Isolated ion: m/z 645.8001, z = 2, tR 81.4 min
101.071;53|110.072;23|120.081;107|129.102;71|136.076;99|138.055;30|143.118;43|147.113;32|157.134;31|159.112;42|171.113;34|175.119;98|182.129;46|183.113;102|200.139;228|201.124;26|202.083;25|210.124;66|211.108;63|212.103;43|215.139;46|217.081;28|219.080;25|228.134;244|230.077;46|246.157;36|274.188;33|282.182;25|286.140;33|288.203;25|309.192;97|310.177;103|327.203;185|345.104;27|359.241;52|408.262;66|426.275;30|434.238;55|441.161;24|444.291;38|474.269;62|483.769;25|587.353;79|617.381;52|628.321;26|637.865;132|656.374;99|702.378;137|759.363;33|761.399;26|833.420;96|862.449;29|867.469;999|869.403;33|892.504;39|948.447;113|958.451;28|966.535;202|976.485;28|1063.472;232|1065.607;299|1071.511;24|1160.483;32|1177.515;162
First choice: INDDMDLDIAR
Probability: 99%
Other possibilities: n/a
Modified residues: none
Formula: C52H87N15O21S
Calculated mass: 1289.5922 Da
Intensity explained: 32%
Observed mass: 1289.586 Da
Stretches of unproven order: none
Annotation:
175.119	y1
200.139	a2
210.124	b2-H2O
211.108	b2-NH3
228.134	b2
246.157	y2
345.104	NDD internal
359.241	y3
441.161	b4-NH3
474.269	y4
587.353	y5
702.378	y6
833.420	y7
948.447	y8
1063.472	y9
1160.483	y10-NH3
1177.515	y10

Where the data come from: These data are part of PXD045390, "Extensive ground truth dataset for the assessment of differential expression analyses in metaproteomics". Enzymatic digestion was performed using trypsin. The measurements used Orbitrap Exploris 480 as the mass spectrometer and HCD for fragmentation.